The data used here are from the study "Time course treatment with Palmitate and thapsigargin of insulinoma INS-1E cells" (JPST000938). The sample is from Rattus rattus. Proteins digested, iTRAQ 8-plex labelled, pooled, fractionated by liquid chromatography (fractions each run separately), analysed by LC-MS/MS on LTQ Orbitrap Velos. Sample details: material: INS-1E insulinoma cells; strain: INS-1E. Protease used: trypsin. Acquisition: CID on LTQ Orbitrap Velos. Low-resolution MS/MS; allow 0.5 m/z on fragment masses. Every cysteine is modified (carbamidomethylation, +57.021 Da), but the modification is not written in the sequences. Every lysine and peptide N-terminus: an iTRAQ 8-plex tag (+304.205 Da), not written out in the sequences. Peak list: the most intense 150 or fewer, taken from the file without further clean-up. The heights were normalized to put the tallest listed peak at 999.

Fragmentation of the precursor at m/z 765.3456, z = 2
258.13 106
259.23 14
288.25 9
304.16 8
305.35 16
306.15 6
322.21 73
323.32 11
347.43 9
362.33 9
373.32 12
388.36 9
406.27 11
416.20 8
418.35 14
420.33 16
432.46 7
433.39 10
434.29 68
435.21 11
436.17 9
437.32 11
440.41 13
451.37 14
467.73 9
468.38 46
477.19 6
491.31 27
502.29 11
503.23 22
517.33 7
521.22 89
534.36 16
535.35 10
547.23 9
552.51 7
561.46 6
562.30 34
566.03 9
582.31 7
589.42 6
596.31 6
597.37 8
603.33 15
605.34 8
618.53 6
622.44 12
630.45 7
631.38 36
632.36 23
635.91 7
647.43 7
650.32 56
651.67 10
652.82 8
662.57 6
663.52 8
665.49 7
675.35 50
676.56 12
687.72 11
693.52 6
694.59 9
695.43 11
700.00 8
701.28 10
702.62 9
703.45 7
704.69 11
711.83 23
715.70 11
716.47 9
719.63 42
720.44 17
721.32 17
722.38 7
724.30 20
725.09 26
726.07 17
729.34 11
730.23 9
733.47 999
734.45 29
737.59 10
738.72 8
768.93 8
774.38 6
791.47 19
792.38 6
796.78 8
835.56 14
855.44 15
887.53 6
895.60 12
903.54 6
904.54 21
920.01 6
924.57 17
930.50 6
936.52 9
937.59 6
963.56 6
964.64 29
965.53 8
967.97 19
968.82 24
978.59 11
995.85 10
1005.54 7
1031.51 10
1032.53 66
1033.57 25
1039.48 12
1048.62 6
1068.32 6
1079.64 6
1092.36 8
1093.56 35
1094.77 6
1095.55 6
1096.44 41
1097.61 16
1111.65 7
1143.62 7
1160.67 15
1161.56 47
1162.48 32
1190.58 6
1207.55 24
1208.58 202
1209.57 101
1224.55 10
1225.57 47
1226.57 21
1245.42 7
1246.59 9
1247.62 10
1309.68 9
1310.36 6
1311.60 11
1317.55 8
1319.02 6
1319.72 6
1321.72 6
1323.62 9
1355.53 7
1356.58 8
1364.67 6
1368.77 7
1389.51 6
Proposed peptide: EGALCEEN[+0.9840]M[+15.9949]R
Reliability: very high
Theoretical neutral mass: 1528.6804 Da; Backbone bonds with an ion: 7 of 9; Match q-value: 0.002; Neutral mass: 1528.677 Da
Labelled peaks: 1208.58 b8, 1209.57 b8 13C, 322.21 y2, 434.29 b1, 675.35 b4, 1096.44 y9, 1093.56 b7, 562.30 b3, 964.64 b6, 491.31 b2, 1097.61 y9 13C, 435.21 b1 13C, 965.53 b6 13C